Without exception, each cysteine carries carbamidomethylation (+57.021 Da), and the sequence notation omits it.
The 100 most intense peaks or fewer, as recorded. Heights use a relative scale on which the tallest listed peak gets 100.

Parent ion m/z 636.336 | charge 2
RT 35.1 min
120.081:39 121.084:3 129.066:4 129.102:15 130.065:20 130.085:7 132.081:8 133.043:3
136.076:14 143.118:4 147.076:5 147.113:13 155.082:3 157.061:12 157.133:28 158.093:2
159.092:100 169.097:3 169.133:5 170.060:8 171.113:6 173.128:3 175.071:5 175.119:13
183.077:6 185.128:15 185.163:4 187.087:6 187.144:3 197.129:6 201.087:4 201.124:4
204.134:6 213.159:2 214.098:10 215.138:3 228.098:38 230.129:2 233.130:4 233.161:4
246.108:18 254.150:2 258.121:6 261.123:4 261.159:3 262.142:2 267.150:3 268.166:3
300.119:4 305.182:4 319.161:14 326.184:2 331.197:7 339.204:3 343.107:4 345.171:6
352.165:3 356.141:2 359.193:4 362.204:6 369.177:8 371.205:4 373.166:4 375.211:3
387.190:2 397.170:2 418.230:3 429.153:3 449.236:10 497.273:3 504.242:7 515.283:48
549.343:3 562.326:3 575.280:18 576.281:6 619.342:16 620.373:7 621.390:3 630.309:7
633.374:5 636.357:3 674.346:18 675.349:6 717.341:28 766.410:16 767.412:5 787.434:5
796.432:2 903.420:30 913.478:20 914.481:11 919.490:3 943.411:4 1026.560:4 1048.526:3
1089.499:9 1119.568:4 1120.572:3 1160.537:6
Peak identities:
147.113 → y1
204.134 → y2
305.182 → y3
362.204 → y4
449.236 → y5
619.342 → y7
766.410 → y8
913.478 → y9
1026.560 → y10
175.071 → b2
246.108 → b3
359.193 → b4
129.102 → y1-18
130.085 → y1-17
157.061 → b2-18
228.098 → b3-18
147.076 → a2
331.197 → a4
352.165 → internal FFG
120.081 → immonium F
121.084 → immonium F isotope
767.412 → y8 isotope
914.481 → y9 isotope
Candidate: SSAIFFGLSGTGK
Estimated confidence: 0.99
Mods: none
Elemental formula: C58H90N14O18
Monoisotopic mass: 1270.6558 Da
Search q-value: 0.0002
Precursor neutral mass: 1270.657 Da
Order taken from the database: G7-L8

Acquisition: The digest was prepared with trypsin. Peptides were fragmented with HCD and the spectra were recorded on Q Exactive HF.